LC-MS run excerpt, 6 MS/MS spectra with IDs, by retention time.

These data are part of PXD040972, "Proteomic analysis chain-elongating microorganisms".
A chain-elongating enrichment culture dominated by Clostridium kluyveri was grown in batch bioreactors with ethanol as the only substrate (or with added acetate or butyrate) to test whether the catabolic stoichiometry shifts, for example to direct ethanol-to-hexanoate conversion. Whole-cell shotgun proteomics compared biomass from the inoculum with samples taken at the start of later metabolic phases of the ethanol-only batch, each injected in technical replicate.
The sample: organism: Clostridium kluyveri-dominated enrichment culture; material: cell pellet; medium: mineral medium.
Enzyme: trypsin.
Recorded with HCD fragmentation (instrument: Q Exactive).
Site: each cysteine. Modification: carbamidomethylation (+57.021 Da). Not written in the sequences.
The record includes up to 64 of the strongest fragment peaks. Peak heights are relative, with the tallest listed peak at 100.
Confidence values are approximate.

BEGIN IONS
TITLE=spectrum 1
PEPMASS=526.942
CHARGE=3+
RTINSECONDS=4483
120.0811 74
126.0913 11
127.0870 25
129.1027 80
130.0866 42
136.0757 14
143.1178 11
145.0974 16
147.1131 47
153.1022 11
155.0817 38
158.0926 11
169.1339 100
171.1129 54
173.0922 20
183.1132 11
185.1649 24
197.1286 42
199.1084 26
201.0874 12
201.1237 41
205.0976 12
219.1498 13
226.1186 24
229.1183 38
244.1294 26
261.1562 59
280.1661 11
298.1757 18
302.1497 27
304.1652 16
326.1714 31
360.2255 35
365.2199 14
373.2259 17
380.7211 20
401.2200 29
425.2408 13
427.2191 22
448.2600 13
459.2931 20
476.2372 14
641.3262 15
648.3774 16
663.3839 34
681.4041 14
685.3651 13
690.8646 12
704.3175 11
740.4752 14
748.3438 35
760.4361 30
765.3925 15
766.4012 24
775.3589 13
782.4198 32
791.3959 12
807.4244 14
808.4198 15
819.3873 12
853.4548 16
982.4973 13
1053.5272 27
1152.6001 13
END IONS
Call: TPVEVAEAPGFVVNK + a sodium ion in place of a proton (+21.982 Da) (site open), probability 90%
Annotation: 169.13 [PV-CO internal], 129.10 [y1-H2O], 120.08 [imm. F], 261.16 [y2], 171.11 [a2], 147.11 [y1], 130.09 [y1-NH3], 197.13 [PV internal], 201.12 [VE-CO internal], 229.12 [VE internal], 155.08 [PG internal], 748.34 [b7], 360.23 [y3], 663.38 [y6], 326.17 [PVE internal], 760.44 [y7], 401.22 [PGFV internal], 302.15 [PGF internal], 1053.53 [y10], 199.11 [b2], 244.13 [y2-NH3], 127.09 [PG-CO internal], 226.12 [APG internal], 427.22 [b4], 380.72 [y7++], 459.29 [y4], 298.18 [b3], 304.17 [GFV internal], 641.33 [y12++], 425.24 [PVEV internal], 1152.60 [y11], 982.50 [y9], 819.39 [b8], 791.40 [a8], 690.86 [y13++], 205.10 [GF internal], 280.17 [b3-H2O]

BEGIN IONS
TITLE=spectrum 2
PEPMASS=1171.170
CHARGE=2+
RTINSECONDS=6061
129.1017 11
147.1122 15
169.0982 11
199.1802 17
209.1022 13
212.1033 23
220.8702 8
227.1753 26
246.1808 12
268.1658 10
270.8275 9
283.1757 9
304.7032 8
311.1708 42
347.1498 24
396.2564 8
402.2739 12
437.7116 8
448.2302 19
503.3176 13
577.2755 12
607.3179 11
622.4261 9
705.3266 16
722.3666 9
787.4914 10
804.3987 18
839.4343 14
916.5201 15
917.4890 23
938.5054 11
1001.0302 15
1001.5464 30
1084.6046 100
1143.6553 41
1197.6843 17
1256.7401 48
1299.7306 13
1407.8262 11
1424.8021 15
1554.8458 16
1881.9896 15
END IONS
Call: LLLPNVHEQVIPAVNEATGVVK via the M+1 peak, probability 99%
Modified residues: none | Cleavages seen: 11 of 21 | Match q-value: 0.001 | Residues whose order the peaks leave open: P4-H7, Q9-V10, P12-A13, V14-A17, G19-V20
Annotation: 1084.60 [y11], 1256.74 [b11], 311.17 [PNV internal], 1143.66 [b10], 227.18 [b2], 212.10 [PN internal], 448.23 [PNVH internal], 199.18 [a2], 1197.68 [y12], 705.33 [PNVHEQ internal], 1001.03 [y19++], 1424.80 [b13], 916.52 [b8], 147.11 [y1], 503.32 [y5], 577.28 [PNVHE internal], 402.27 [y4], 246.18 [y2], 1407.83 [b13-NH3], 169.10 [PA internal], 129.10 [y1-H2O], 787.49 [b7], 268.17 [PAV internal]

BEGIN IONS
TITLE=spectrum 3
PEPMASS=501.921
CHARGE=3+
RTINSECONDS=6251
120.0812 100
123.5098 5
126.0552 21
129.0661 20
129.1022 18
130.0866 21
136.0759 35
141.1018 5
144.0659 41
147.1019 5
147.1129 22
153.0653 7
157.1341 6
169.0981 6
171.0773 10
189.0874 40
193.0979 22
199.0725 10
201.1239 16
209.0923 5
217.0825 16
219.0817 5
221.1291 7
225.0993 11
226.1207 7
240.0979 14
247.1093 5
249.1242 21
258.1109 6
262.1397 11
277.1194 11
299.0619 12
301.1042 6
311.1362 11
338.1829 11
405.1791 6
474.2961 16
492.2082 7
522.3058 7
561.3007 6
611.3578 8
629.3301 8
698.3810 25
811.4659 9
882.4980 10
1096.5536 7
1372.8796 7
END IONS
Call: DTFEQAISHLVDK via the M+1 peak, probability 99%
Modified residues: none | Cleavages seen: 8 of 12 | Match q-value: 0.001 | Residues whose order the peaks leave open: D1-T2, F3-Q5, L10-V11
Annotation: 120.08 [imm. F], 189.09 [a2], 698.38 [y6], 147.11 [y1], 130.09 [y1-NH3], 249.12 [TF internal], 129.10 [y1-H2O], 217.08 [b2], 474.30 [y4], 201.12 [IS internal], 240.10 [EQ-H2O internal], 262.14 [y2], 338.18 [ISH internal], 277.12 [FE internal], 225.10 [SH internal], 882.50 [y8], 199.07 [b2-H2O], 811.47 [y7], 611.36 [y5], 221.13 [TF-CO internal], 561.30 [y10-H2O++], 405.18 [FEQ internal], 258.11 [EQ internal]

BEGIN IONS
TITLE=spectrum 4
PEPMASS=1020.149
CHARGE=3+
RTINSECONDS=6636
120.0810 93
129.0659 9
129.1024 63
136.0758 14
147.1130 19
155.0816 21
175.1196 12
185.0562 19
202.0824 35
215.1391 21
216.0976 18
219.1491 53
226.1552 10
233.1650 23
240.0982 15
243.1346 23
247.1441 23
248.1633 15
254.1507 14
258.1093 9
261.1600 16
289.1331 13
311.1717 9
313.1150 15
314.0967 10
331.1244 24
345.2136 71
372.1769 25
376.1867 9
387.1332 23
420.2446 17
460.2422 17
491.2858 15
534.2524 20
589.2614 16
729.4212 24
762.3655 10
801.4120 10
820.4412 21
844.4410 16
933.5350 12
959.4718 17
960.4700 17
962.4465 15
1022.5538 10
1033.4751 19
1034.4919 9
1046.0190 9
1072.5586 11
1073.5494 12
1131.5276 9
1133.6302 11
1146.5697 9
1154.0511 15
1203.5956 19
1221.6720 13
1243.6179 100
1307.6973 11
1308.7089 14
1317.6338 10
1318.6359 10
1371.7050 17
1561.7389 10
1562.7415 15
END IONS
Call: FVEQM[Oxidation]VSEFTENEVKPIAAEIDETER via the M+2 peak, probability 85%; else FVEQ[Deamidated]M[Oxidation]VSEFTENEVKPIAAEIDETER via the M+1 peak, probability 15%
The extra dalton could be deamidation or an isotope peak.
Modified residues: oxidation on M5 | Cleavages seen: 13 of 25 | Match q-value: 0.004 | Residues whose order the peaks leave open: F1-V2, Q4-M5, S7-E8, F9-V14, A19-E20, I21-D22, E23-E25
Annotation for the leading candidate: 1243.62 [y11], 120.08 [imm. F], 219.15 [a2], 247.14 [b2], 534.25 [y4], 1033.48 [y9], 1203.60 [y21++], 1371.71 [y12], 962.45 [y8], 1154.05 [y20++], 175.12 [y1], 1317.63 [b23-H2O++], 762.37 [y6], 376.19 [b3], 1146.57 [y10], 1046.02 [y18++]

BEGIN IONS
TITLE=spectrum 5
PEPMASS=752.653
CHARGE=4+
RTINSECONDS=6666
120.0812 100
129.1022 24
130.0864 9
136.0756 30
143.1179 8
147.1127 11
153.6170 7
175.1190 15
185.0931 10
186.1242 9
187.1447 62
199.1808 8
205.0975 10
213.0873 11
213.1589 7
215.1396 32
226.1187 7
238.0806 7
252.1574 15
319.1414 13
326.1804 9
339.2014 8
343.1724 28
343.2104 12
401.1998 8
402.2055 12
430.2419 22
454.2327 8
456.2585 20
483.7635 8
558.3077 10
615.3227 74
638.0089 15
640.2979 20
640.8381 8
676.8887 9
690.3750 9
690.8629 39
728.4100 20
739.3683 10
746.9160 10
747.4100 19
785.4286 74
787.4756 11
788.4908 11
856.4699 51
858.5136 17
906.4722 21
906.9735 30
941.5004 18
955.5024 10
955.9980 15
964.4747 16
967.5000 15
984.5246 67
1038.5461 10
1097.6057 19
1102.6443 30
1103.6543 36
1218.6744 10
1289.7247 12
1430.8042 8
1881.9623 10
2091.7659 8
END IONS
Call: RAN[Deamidated]VKPEQIDEVIFGNVIQAGLGQSPAR, probability 85%; else RANVKPEQIDEVIFGN[Deamidated]VIQAGLGQSPAR, probability 10%
Positional isomers that this scan does not fully resolve.
Modified residues: deamidation on N3 | Cleavages seen: 14 of 27 | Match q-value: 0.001 | Residues whose order the peaks leave open: R1-N3, V4-V12, F14-N16, P26-A27
Annotation for the leading candidate: 120.08 [imm. F], 785.43 [y8], 615.32 [y6], 984.52 [y10], 856.47 [y9], 690.86 [b12++], 906.97 [b16++ M+1], 343.17 [b3], 430.24 [y4], 906.47 [b16++], 728.41 [y7], 747.41 [b13++], 1097.61 [y11], 967.50 [y10-NH3], 956.00 [b17++], 175.12 [y1], 319.14 [FGN internal], 343.21 [y3], 185.09 [SP internal], 205.10 [FG internal], 558.31 [y5], 326.18 [y3-NH3], 454.23 [b8-NH3++], 483.76 [y10-H2O++], 213.16 [VI internal]

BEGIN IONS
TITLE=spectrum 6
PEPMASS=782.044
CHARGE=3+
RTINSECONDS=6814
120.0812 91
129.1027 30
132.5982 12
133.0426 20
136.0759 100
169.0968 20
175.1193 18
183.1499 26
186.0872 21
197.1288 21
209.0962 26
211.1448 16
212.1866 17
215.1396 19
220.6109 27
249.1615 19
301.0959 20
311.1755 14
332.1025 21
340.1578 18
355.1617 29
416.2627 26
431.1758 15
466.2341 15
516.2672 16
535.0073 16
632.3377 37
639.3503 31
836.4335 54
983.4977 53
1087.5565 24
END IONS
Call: GNCVIEPIYENAFGFSEGIAR via the M+1 peak, probability 90%
Modified residues: only the fixed ones | Cleavages seen: 7 of 20 | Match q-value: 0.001 | Residues whose order the peaks leave open: G1-C3, I5-A12, G14-F15, S16-E17, G18-A20
Annotation: 136.08 [imm. Y], 120.08 [imm. F], 836.43 [y8], 983.50 [y9], 632.34 [y6], 183.15 [PI-CO internal], 416.26 [y4], 332.10 [b3], 186.09 [NA internal], 133.04 [imm. C(cam)], 175.12 [y1], 211.14 [PI internal], 431.18 [b4]